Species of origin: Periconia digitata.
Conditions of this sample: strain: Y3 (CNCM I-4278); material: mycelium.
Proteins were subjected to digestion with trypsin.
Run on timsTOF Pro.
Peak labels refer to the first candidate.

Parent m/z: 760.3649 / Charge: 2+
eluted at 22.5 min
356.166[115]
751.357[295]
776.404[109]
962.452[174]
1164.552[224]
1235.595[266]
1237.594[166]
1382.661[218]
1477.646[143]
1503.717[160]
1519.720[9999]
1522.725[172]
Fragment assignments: 776.40 [y7], 962.45 [y9 +AD], 1164.55 [y11 +TT], 1235.60 [y12 +A], 1382.66 [y13 +F], 356.17 [b3 +HFA], 751.36 [precursor-H2O++], 1519.72 [precursor]
Interpretation: HFATTADMTAALNR (confidence 90%)
Chemical formula: C64H102N20O21S
Theoretical neutral mass: 1518.7249 Da
Mass error: -6.4 ppm
Explained intensity: 95%
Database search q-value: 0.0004
Protein match: DUF2433 domain-containing protein (PDIGIT_LOCUS5062, A0A9W4XHE6)
Position in protein: 574-587
Observed mass: 1518.715 Da